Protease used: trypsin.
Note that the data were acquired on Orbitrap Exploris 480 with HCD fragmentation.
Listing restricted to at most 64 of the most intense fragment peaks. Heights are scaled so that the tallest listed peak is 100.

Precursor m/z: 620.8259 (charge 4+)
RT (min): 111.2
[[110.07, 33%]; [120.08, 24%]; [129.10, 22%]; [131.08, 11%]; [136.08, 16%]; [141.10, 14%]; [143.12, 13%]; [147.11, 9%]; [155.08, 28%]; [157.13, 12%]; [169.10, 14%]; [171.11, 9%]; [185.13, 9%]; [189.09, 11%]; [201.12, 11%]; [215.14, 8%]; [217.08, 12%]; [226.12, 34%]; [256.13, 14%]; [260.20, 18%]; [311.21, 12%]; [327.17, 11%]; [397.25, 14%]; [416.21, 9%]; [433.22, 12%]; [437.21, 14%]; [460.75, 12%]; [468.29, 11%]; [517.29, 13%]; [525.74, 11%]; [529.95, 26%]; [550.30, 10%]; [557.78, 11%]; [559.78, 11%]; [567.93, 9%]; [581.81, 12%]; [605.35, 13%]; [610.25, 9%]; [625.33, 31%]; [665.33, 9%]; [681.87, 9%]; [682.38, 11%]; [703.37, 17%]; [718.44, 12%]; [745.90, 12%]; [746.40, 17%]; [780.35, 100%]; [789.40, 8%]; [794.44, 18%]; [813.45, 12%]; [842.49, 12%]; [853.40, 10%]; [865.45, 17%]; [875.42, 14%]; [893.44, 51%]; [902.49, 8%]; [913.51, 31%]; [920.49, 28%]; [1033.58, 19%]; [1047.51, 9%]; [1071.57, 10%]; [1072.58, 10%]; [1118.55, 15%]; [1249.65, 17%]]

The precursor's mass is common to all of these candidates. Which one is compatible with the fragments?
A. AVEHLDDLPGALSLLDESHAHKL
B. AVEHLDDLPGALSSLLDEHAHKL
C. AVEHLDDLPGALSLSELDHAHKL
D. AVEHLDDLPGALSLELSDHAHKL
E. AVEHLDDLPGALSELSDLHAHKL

AVEHLDDLPGALSELSDLHAHKL, candidate E.

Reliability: near certain
What each peak is: y2 (260.20); y3 (397.25); y4 (468.29); y5 (605.35); y6 (718.44); y8 (920.49); y8 2+ (460.75); y9 (1033.58); y9 2+ (517.29); y10 2+ (581.81); y11 (1249.65); y11 2+ (625.33); y12 2+ (681.87); y14 2+ (745.90); y15 2+ (794.44); y15 3+ (529.95); b2 (171.11); b4 (437.21); b5 (550.30); b6 (665.33); b7 (780.35); b8 (893.44); b10 (1047.51); b11 (1118.55); b11 2+ (559.78); y8-H2O (902.49); b8-H2O (875.42); a2 (143.12); a8 (865.45); internal-PG (155.08); internal-AL-CO (157.13); internal-AL (185.13); internal-SE-CO (189.09); internal-LS (201.12); internal-SE (217.08); internal-PGA (226.12); H immonium (110.07); y12 2+ M+1 (682.38); y14 2+ M+1 (746.40)